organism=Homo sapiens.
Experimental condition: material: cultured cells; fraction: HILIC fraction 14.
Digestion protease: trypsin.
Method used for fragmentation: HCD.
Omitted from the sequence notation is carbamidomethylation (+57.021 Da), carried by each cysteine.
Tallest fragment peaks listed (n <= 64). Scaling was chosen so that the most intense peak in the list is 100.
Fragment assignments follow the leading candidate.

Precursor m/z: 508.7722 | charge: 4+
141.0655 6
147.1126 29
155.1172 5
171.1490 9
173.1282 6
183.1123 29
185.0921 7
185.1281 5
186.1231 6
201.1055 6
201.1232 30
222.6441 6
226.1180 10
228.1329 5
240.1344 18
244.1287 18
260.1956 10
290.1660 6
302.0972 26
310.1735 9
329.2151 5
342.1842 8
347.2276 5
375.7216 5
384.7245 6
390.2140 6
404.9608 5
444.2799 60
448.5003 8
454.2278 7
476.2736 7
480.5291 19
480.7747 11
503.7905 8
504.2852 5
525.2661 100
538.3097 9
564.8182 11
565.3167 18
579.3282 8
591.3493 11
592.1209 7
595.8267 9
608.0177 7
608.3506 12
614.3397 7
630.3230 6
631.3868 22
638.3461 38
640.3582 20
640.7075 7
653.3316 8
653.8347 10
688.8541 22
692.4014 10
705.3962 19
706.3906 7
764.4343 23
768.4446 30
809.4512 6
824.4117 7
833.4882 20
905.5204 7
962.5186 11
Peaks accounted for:
mz,ion
147.1126,y1+ +K
260.1956,y2+ +L
347.2276,y3+ +S
444.2799,y4+ +P
222.6441,y4++
591.3493,y5+ +F
705.3962,y6+ +N
833.4882,y7+ +K
962.5186,y8+ +E
538.3097,y9++ +L
595.8267,y10++ +D
653.3316,y11++ +D
688.8541,y12++ +A
329.2151,y3-H2O+
454.2278,b4-H2O+
525.2661,b5-H2O+
638.3461,b6-H2O+
824.4117,b8-H2O+
201.1232,a2+
185.0921,int. PS
185.1281,int. AL
244.1287,int. DK
302.0972,int. ADD
390.2140,int. KNF
653.8347,y11++ 13C
Sequence: EVDKALADDLEKNFPSLK
ID confidence: confident
Monoisotopic mass: 2031.0524 Da | Explained intensity: 54% | Measured neutral mass: 2031.060 Da | Order taken from the database: E1-L6